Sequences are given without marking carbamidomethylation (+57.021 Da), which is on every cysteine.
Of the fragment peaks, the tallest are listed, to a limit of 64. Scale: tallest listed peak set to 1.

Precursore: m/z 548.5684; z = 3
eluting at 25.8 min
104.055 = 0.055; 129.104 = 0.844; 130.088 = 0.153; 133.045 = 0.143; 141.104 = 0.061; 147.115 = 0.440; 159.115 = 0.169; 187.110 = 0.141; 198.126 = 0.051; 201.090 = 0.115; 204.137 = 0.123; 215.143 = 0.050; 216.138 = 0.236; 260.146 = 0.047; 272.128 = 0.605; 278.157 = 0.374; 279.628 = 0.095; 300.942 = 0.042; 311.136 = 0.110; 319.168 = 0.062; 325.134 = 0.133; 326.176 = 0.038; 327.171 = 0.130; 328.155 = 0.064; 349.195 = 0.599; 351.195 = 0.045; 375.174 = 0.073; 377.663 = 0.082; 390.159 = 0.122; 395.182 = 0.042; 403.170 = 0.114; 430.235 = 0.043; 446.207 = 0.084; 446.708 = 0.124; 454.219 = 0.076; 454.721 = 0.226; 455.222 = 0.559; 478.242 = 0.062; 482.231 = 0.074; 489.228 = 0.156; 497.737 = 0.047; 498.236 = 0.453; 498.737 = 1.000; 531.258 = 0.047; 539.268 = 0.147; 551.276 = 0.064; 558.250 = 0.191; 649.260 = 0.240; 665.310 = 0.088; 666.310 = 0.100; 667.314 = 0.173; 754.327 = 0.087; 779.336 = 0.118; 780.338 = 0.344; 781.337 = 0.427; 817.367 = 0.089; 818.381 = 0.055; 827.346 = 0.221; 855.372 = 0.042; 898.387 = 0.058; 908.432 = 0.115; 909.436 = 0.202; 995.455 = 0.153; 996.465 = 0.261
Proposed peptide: [Formyl]-SHHVCPACGQYDGK
Certainty: 0.80
Peak assignments: y1 +K = 147.115, y2 +G = 204.137, y3 +D = 319.168, y4 +Y = 482.231, y6 +GQ = 667.314, y7 +C = 827.346, y8 +A = 898.387, b3 +[Formyl]-SHH = 390.159, b4 +V = 489.228, b5 +C = 649.260, b5^2 = 325.134, y1-H2O = 129.104, y1-NH3 = 130.088, y2-NH3 = 187.110, imm(C(cam)) = 133.045

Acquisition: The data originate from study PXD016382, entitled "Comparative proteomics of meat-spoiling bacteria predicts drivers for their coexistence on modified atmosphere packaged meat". Sample conditions: material: bacterial cells; medium: meat simulation medium; time: exponential growth phase. Protein cleavage by trypsin. The peptide ions were fragmented by HCD; the mass spectrometer was Q Exactive HF-X.